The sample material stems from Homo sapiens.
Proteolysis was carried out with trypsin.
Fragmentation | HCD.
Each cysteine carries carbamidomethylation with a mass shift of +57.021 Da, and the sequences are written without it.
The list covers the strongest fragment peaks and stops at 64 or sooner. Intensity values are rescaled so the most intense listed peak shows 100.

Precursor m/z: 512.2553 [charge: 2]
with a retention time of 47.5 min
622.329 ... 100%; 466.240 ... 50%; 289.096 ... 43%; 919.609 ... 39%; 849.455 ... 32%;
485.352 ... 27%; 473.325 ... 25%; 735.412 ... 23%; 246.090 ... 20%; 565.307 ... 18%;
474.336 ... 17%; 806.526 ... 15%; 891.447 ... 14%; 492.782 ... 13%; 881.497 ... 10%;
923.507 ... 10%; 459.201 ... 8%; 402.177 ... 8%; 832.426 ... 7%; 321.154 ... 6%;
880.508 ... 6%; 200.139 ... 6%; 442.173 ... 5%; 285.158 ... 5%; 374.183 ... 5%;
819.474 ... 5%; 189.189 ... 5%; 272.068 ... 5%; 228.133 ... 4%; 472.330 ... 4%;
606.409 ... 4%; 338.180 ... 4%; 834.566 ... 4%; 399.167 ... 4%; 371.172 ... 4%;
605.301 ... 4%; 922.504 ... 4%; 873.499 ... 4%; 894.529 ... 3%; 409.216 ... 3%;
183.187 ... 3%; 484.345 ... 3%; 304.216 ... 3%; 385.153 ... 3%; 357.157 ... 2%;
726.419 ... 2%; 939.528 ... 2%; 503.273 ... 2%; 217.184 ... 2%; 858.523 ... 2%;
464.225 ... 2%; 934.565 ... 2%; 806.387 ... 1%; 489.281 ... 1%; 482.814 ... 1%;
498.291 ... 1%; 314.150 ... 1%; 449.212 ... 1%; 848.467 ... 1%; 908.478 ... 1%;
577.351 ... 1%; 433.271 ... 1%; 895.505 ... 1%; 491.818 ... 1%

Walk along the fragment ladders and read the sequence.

The precursor at m/z 512.2553 with charge 2+ has a neutral mass of 1022.496 Da.

y ladder (C-terminus first), start = water + proton (19.018):
y2 338.180: +319.162 = a gap that fits R + Y (order open)
y3 409.216: +71.036 = A
y4 466.240: +57.024 = G
y5 565.307: +99.067 = V
y6 622.329: +57.022 = G
y7 735.412: +113.083 = L/I
y8 849.455: +114.043 = N
The whole peptide (MH+) lies 174.05 above the last y ion, matching perhaps S + S

The b ions, taken from the N-terminus, build up from a proton (1.007):
b2 289.096: +288.089 = a gap that fits C(+57.02) + Q (order open)
b3 402.177: +113.081 = L/I
b4 459.201: +57.024 = G

That gives [174.05]NLGVGA[319.162]; these steps do not settle the rest. L stands for leucine or isoleucine, which have the same mass.

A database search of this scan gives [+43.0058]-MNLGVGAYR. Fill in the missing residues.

174.05 Da is [+43.0058]-M, whose residues add up to 174.046.
319.162 Da is YR, whose residues add up to 319.164.
The whole peptide comes to 1022.497 Da, against 1022.496 measured.

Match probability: 0.99
Peak labels: NL-CO internal (200.139); NL internal (228.133); b2-NH3 (272.068); b2 (289.096); y2-NH3 (321.154); y2 (338.180); a3 (374.183); b3-NH3 (385.153); b3 (402.177); y3 (409.216); b4-NH3 (442.173); y4-NH3 (449.212); b4 (459.201); y4 (466.240); y5 (565.307); y6-NH3 (605.301); y6 (622.329); y7 (735.412); y8-NH3 (832.426); y8 (849.455)